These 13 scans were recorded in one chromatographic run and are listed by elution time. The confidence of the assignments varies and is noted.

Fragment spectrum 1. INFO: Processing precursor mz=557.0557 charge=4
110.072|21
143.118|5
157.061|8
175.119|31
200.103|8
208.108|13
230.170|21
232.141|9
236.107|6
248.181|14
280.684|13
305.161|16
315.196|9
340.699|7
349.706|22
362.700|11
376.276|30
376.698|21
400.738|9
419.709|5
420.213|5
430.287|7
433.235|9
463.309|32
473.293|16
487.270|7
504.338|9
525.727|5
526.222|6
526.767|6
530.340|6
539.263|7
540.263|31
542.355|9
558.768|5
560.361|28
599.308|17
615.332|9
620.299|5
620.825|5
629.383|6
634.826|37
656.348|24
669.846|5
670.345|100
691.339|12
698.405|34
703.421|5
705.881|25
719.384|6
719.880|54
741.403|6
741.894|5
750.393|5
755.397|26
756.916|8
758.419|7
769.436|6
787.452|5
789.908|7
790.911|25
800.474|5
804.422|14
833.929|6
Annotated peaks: 376.28 y1+ +K[+229.1629], 463.31 y2+ +S, 560.36 y3+ +P, 280.68 y3++, 629.38 y4+ +S[-18.0106], 315.20 y4++, 787.45 y6+ +AS, 487.27 b3+ +[+229.1629]-GEA, 599.31 b10++, 634.83 b11++ +A, 670.35 b12++ +A, 719.88 b13++ +V, 755.40 b14++ +A, 542.36 y3-H2O+, 698.41 y5-H2O+, 349.71 y5-H2O++, 769.44 y6-H2O+, 789.91 b15-H2O++, 157.06 internal SS[-18.0106], 230.17 intact tag
Putative peptide: [+229.1629]-GEAAAERPGEAAVASS[-18.0106]PSK[+229.1629], medium; or [+229.1629]-GEAAAERPGEAAVAS[-18.0106]SPSK[+229.1629], very low

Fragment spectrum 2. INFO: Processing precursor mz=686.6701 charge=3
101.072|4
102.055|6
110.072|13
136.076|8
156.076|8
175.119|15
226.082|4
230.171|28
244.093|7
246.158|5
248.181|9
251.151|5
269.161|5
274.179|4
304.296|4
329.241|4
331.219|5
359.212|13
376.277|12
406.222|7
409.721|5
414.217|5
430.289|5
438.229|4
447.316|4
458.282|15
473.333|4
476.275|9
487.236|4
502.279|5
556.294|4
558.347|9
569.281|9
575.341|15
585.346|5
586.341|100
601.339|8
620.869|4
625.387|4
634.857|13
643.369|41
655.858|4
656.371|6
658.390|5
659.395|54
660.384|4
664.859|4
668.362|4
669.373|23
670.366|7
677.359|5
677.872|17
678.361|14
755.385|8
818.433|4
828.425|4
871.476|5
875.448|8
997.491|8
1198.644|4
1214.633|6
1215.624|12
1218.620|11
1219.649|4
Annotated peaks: 156.08 y1+ +H, 269.16 y2+ +I, 406.22 y3+ +H, 569.28 y4+ +Y, 668.36 y5+ +V, 755.39 y6+ +S, 997.49 y9+ +GGQ, 476.28 b2+ +[+229.1629]-M[+15.9949]V, 575.34 b3+ +V, 818.43 b5+ +NE, 875.45 b6+ +G, 251.15 y2-H2O+, 625.39 b4-CH4SO+, 101.07 imm. Q, 102.06 imm. E, 110.07 imm. H, 136.08 imm. Y, 230.17 intact tag
Putative peptide: [+229.1629]-M[+15.9949]VVNEGADGGQSVYHIH, high
Monoisotopic mass: 2056.9839 Da | Share of listed intensity explained: 23% | Order taken from the database: M1-V2, N4-E5, A7-D8, G9-Q11

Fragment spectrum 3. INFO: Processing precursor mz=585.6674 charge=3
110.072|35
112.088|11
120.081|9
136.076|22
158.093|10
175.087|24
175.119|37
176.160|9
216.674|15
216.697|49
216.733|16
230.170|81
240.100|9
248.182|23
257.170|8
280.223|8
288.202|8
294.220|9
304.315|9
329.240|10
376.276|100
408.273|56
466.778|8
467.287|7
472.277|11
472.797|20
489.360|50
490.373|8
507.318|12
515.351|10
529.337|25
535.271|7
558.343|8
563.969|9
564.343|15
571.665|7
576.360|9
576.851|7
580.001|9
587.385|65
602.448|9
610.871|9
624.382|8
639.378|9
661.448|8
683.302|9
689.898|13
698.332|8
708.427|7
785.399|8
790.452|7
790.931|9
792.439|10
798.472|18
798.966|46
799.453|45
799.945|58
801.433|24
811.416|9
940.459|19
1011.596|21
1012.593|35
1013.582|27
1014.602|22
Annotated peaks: 175.12 y1+ +R, 535.27 y4+ +GTW[+15.9949], 698.33 y5+ +Y, 811.42 y6+ +L, 940.46 y7+ +E, 294.22 b1++ +[+229.1629]-K[+229.1629], 408.27 b3++ +LD, 472.80 b4++ +E, 529.34 b5++ +L, 610.87 b6++ +Y, 639.38 b7++ +G, 689.90 b8++ +T, 790.93 b9++ +W[+15.9949], 158.09 y1-NH3+, 580.00 p-NH3+++, 112.09 imm. R-NH3, 136.08 imm. Y, 230.17 intact tag
Putative peptide: [+229.1629]-K[+229.1629]LDELYGTW[+15.9949]R, fairly high
Monoisotopic mass: 1753.9769 Da | Share of listed intensity explained: 28% | Order taken from the database: L2-D3

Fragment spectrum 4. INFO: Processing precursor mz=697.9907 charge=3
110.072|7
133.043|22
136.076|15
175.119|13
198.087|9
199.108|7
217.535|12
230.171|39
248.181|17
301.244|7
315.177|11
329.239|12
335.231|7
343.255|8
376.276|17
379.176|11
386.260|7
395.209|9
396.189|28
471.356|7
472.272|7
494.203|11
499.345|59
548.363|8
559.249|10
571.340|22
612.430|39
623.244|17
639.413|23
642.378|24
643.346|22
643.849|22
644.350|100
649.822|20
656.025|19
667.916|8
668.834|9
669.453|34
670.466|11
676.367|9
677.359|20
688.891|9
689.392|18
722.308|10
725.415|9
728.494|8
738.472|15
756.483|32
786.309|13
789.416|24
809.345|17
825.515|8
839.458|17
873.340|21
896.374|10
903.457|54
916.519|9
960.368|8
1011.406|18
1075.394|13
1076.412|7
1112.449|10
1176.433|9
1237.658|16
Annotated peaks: 175.12 y1+ +R, 379.18 y3+ +M[+15.9949]G, 494.20 y4+ +D, 623.24 y5+ +E, 786.31 y6+ +Y, 873.34 y7+ +S, 960.37 y8+ +S, 1075.39 y9+ +N[+0.9840], 329.24 b1+ +[+229.1629]-V, 386.26 b2+ +G, 499.35 b3+ +L, 612.43 b4+ +I, 669.45 b5+ +G, 756.48 b6+ +S, 916.52 b7+ +C[+57.0215], 315.18 y3-CH4SO+, 559.25 y5-CH4SO+, 722.31 y6-CH4SO+, 809.35 y7-CH4SO+, 896.37 y8-CH4SO+, 1011.41 y9-CH4SO+, 1112.45 y10-CH4SO+, 738.47 b6-H2O+, 301.24 a1+, 471.36 a3+, 133.04 imm. C(cam), 136.08 imm. Y, 230.17 intact tag
Putative peptide: [+229.1629]-VGLIGSC[+57.0215]TN[+0.9840]SSYEDM[+15.9949]GR, high
Monoisotopic mass: 2090.9452 Da | Share of listed intensity explained: 44% | Order taken from the database: M15-G16

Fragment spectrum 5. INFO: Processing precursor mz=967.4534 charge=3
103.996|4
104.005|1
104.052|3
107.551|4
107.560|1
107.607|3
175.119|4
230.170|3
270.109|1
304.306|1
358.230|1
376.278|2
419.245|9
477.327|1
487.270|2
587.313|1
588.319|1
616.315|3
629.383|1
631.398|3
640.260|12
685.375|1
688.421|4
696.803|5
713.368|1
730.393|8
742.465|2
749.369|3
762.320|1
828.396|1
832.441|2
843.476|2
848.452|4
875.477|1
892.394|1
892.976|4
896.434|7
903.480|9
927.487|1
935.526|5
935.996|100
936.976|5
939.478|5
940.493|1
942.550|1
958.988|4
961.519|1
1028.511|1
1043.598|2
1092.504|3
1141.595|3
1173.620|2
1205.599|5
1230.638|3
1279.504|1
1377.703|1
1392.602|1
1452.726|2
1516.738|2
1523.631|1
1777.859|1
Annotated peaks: 376.28 y1+ +K[+229.1629], 477.33 y2+ +T, 631.40 y4+ +PG, 688.42 y5+ +G, 848.45 y6+ +C[+57.0215], 1173.62 y9+ +PDI, 587.31 y9++, 1230.64 y10+ +G, 1377.70 y11+ +F, 1279.50 b9+, 640.26 b9++, 1392.60 b10+ +I, 696.80 b10++, 1523.63 b11+ +M, 762.32 b11++, 104.05 imm. M, 230.17 intact tag
Putative peptide: [+229.1629]-DMHGDSEYN[+0.9840]IMFGPDIC[+57.0215]GPGTK[+229.1629], fairly high
Monoisotopic mass: 2899.3232 Da | Share of listed intensity explained: 19% | Order taken from the database: D1-N9, P14-I16, P19-G20

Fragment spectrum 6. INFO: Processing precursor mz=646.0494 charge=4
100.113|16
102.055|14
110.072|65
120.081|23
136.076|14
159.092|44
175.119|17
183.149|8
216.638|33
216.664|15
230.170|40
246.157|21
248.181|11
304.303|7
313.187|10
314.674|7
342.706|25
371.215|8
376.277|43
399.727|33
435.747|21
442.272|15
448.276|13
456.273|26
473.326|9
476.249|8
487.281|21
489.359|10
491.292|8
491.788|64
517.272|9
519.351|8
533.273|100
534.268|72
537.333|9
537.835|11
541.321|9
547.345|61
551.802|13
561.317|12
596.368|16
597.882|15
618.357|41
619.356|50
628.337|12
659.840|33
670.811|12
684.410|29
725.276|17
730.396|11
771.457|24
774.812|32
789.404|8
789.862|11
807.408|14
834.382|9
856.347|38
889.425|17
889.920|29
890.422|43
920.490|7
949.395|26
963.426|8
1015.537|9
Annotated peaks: 175.12 y1+ +R, 246.16 y2+ +A, 725.28 y13++, 774.81 y14++ +V, 856.35 y15++ +Y, 949.40 y16++ +W, 448.28 b2+ +[+229.1629]-AF, 547.35 b3+ +V, 684.41 b4+ +H, 342.71 b4++, 435.75 b5++ +W, 517.27 b6++ +Y, 659.84 b9++ +VGE, 1015.54 b6-H2O+, 519.35 a3+, 102.06 imm. E, 110.07 imm. H, 120.08 imm. F, 136.08 imm. Y, 159.09 imm. W, 230.17 intact tag
Putative peptide: [+229.1629]-AFVHWYVGEGMEEGEFSEAR and a sodium ion in place of a proton (+21.982 Da), position not fixed by the fragments, low

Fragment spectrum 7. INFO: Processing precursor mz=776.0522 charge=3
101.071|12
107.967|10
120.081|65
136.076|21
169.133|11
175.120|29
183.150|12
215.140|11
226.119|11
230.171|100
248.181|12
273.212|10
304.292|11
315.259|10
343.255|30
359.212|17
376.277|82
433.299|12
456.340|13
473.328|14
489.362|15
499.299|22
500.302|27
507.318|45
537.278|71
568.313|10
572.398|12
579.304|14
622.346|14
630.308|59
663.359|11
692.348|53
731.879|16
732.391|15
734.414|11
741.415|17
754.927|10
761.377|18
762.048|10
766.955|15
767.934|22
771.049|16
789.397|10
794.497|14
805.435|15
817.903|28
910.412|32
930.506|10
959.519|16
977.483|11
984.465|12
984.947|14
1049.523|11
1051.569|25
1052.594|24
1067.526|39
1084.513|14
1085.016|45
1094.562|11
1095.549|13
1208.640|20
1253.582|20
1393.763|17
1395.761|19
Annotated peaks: 376.28 y1+ +K[+229.1629], 507.32 y2+ +M, 537.28 y8++, 630.31 y10++ +AD, 817.90 y13++ +LFD, 984.47 y16++ +AFD, 359.21 b1+ +[+229.1629]-E, 692.35 b4+ +AFD, 805.44 b5+ +L, 1067.53 b7+ +FD, 1253.58 b9+ +AD, 1049.52 b7-H2O+, 120.08 imm. F, 230.17 intact tag
Putative peptide: [+229.1629]-EAFDLFDADGTGTIDMK[+229.1629] and a sodium ion in place of a proton (+21.982 Da), position not fixed by the fragments, low

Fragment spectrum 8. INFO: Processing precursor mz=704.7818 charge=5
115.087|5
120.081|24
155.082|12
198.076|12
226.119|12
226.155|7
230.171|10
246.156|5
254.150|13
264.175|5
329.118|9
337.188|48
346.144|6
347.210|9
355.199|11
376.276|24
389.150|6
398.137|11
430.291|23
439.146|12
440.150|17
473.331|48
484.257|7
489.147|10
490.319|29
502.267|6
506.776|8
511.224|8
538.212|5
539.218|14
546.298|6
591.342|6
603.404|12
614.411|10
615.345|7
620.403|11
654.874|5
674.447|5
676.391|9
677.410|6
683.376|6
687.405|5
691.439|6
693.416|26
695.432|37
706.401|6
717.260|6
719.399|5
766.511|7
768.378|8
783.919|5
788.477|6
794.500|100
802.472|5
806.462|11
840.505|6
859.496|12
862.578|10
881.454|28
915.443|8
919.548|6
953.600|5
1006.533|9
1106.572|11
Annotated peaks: 376.28 y1+ +K[+229.1629], 490.32 y2+ +N, 603.40 y3+ +I, 674.45 y4+ +A, 788.48 y5+ +N, 719.40 y11++, 783.92 y12++ +E, 430.29 b2+ +[+229.1629]-TV, 695.43 b5+ +PPA, 794.50 b6+ +V, 677.41 b5-H2O+, 254.15 internal VPG, 355.20 internal PGVT, 439.15 internal EE[+21.9819]AS, 502.27 internal PGVTF, 120.08 imm. F, 230.17 intact tag
Putative peptide: [+229.1629]-TVPPAVPGVTFLSGGQSEEEASINLNAINK[+229.1629] with a sodium ion in place of a proton (+21.982 Da); the site is not settled, low

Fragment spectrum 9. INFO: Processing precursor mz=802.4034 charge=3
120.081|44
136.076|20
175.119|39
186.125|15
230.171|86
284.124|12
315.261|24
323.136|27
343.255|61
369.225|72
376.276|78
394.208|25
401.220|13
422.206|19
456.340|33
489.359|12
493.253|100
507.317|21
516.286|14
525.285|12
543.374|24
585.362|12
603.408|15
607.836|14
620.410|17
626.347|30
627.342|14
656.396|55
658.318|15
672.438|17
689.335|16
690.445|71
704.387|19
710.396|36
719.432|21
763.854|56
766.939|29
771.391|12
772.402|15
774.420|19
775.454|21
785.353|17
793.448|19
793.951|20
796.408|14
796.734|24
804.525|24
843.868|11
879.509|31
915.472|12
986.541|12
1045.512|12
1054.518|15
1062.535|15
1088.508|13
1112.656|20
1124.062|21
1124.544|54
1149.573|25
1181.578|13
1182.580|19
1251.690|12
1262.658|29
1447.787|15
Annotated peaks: 376.28 y1+ +K[+229.1629], 507.32 y2+ +M, 620.41 y3+ +I, 879.51 y5+ +C[+57.0215]V, 607.84 y8++ +VVD[+21.9819], 627.34 b3+ +[+229.1629]-SYF, 1062.54 b7+, 1045.51 b7-NH3+, 796.41 p-H2O+++, 796.73 p-NH3+++, 120.08 imm. F, 136.08 imm. Y
Putative peptide: [+229.1629]-SYFSQYGEVVDC[+57.0215]VIMK[+229.1629] plus a sodium ion in place of a proton (+21.982 Da), site not determined, low

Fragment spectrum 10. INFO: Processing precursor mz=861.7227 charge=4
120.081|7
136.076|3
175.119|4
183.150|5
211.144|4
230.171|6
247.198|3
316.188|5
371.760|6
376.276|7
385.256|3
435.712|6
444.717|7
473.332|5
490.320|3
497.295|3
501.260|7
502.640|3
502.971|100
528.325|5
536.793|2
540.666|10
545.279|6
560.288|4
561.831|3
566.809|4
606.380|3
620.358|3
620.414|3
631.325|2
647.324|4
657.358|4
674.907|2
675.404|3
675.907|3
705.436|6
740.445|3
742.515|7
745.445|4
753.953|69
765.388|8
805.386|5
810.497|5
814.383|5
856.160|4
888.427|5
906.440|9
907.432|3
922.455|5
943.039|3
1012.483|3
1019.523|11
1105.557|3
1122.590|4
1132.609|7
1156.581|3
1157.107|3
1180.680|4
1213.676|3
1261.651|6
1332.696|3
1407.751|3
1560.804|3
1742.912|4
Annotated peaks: 175.12 y1+ +R, 385.26 y3+ +PL, 742.52 y4+ +K[+229.1629], 371.76 y4++, 528.33 y7++ +PTD, 606.38 y8++ +R, 753.95 y11++ +PPT, 502.97 y11+++, 810.50 y12++ +L, 540.67 y12+++, 560.29 b4+, 647.32 b5+ +S, 805.39 b7+ +GT, 906.44 b8+ +T, 1019.52 b9+ +L, 1132.61 b10+ +L, 1261.65 b11+ +E, 1332.70 b12+ +A, 1560.80 b14+ +LD, 745.45 y11-NH3++, 888.43 b8-H2O+, 183.15 internal LP-CO, 211.14 internal LP, 316.19 internal TTL, 230.17 intact tag
Putative peptide: [+229.1629]-DGSASGTTLLEALDC[+47.9847]ILPPTRPTDK[+229.1629]PLR, fairly high
Monoisotopic mass: 3442.8383 Da | Share of listed intensity explained: 65% | Order taken from the database: D1-A4, G6-T7, L13-D14, C15-I16, P18-T20, P22-D24, P26-L27

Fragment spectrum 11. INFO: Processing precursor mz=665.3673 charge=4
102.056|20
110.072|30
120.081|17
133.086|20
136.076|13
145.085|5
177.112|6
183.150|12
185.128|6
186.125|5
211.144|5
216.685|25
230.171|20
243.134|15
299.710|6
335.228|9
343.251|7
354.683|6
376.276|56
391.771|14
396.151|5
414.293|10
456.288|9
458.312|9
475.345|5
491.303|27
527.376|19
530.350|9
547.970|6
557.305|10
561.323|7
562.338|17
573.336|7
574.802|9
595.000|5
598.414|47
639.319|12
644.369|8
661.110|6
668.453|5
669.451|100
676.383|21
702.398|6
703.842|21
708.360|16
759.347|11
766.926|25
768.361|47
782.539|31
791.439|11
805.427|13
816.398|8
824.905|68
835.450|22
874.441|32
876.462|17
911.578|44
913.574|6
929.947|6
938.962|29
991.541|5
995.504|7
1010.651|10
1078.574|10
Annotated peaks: -
Putative peptide: none found

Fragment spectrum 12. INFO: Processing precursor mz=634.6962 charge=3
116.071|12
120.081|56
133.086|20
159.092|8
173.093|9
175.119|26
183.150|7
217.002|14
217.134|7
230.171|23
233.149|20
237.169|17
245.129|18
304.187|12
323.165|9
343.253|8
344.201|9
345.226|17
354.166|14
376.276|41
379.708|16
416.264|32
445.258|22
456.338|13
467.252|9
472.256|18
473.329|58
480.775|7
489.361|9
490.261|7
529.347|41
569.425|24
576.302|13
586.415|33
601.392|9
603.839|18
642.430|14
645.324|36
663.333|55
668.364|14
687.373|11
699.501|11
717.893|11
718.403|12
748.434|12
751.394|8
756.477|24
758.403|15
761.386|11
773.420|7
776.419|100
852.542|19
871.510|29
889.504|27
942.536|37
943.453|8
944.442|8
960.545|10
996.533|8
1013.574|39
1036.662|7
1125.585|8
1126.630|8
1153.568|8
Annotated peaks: 175.12 y1+ +R, 345.23 y3+ +GL, 416.26 y4+ +A, 529.35 y5+ +L, 642.43 y6+ +L, 756.48 y7+ +N, 871.51 y8+ +N[+0.9840], 942.54 y9+ +A, 1013.57 y10+ +A, 445.26 b2+ +[+229.1629]-NT, 576.30 b3+ +M, 663.33 b4+ +S, 776.42 b5+ +L, 889.50 b6+ +L, 960.55 b7+ +A, 645.32 b4-H2O+, 758.40 b5-H2O+, 230.17 intact tag
Putative peptide: [+229.1629]-NTMSLLAAN[+0.9840]NLLAGLR, fairly high
Monoisotopic mass: 1901.0607 Da | Share of listed intensity explained: 45% | Order taken from the database: N1-T2, G14-L15

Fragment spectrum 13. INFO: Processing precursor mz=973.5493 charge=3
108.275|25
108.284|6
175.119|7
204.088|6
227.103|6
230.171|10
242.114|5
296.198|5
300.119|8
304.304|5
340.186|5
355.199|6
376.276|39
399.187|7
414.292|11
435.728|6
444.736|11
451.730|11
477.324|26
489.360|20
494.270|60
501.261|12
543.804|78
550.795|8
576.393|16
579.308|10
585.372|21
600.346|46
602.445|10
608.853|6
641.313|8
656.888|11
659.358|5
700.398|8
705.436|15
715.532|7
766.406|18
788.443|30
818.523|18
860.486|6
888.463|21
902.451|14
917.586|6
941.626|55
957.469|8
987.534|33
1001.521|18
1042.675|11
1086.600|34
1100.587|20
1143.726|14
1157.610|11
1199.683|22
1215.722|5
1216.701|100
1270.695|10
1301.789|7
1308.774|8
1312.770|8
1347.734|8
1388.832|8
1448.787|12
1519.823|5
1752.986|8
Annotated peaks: 376.28 y1+ +K[+229.1629], 477.32 y2+ +T, 576.39 y3+ +V, 705.44 y4+ +E, 818.52 y5+ +L, 917.59 y6+ +V, 1216.70 y9+ +PSD, 608.85 y9++, 1347.73 y10+ +M, 1448.79 y11+ +T, 1519.82 y12+ +A, 659.36 b4+, 888.46 b6+ +TQ, 987.53 b7+ +V, 1086.60 b8+ +V, 1199.68 b9+ +L, 1312.77 b10+ +L, 600.35 y9-NH3++, 300.12 internal PSD, 399.19 internal PSDV, 641.31 internal PSDVLE, 230.17 intact tag
Putative peptide: [+229.1629]-LN[+0.9840]SNTQVVLLSATMPSDVLEVTK[+229.1629], low; or [+229.1629]-LNSN[+0.9840]TQVVLLSATMPSDVLEVTK[+229.1629], low

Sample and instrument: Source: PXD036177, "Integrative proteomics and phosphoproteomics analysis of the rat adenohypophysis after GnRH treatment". Organism of origin: Rattus norvegicus. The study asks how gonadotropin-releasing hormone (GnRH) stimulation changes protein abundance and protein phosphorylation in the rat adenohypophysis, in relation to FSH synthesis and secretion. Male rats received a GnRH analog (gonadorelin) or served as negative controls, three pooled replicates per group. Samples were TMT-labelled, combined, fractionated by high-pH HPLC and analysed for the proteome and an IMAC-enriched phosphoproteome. Sample conditions: material: adenohypophysis; multiplexed conditions: negative control and GnRH (gonadorelin) treated. Digested with trypsin. Acquired on Q Exactive HF with HCD.